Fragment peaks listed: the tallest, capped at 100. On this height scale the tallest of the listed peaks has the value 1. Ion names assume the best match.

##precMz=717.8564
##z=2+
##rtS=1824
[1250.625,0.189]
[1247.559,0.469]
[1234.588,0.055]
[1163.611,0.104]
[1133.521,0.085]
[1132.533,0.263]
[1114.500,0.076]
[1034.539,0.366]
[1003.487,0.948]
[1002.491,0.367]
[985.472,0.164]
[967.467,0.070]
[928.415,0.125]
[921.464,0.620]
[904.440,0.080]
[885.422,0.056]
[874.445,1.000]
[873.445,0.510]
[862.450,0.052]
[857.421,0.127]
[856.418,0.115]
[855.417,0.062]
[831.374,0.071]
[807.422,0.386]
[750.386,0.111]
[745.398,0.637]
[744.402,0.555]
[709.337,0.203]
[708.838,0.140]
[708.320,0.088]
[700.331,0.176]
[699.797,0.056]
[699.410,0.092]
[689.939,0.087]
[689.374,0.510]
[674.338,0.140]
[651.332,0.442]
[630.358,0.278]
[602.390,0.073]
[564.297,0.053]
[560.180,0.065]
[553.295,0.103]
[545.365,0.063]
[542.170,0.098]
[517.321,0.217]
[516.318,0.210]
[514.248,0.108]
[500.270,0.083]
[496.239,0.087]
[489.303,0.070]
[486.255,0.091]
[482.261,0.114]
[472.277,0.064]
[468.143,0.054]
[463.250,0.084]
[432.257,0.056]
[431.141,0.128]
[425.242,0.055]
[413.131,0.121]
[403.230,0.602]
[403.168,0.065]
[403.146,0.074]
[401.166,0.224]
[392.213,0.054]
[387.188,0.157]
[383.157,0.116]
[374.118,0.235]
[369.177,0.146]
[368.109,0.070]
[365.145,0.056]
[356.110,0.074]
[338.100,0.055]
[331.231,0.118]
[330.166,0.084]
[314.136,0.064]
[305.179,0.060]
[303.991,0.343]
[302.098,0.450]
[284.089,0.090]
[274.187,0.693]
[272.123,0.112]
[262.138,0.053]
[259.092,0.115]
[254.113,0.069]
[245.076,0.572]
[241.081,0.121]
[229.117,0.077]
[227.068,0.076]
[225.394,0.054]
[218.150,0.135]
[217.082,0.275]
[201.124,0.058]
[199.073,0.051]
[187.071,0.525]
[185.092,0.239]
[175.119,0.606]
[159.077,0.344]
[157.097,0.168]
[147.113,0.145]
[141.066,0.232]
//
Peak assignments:
ion	m/z
y1	147.113
a2	157.097
b2	185.092
y2-NH3	201.124
y2	218.150
b3-H2O	254.113
b3	272.123
y3	305.179
internal-PSE	314.136
internal-SEL	330.166
b4-H2O	383.157
y4	392.213
b4	401.166
y5	463.250
a5	486.255
b5-H2O	496.239
b5	514.248
y6	564.297
y7	651.332
y14 2+	674.338
parent-NH3 2+	709.337
y8	750.386
y9	807.422
y10-NH3	904.440
y10	921.464
y11	1034.539
y13	1250.625
Top hit: SPSELNGVSTASSAK
Est. probability: 0.99
Modified residues: none | Elemental formula: C58H99N17O25 | Mass error: -1.1 ppm | Intensity explained: 23% | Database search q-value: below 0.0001 | Source protein: SH3 domain containing GRB2 like 3, endophilin A3 (SH3GL3, A0AAA9SU57) | Position in protein: 356-370 | Species: Bos taurus | Neutral mass: 1433.698 Da | Order not shown by the fragments: none
Another precursor seems to contribute: GEDEEENNLEVR, charge 2, m/z 716.82; its peaks: y1 175.119, b2 187.071, y2 274.187, b3 302.098, y3 403.230, b4 431.141, b5 560.180, y5 630.358, y6 744.402, y7 873.445

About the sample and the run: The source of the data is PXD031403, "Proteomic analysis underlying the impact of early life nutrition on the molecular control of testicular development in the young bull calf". Sample organism: Bos taurus. Recorded for this sample: material: testes parenchyma. The sample was digested using trypsin. Data were collected with HCD fragmentation on Q Exactive.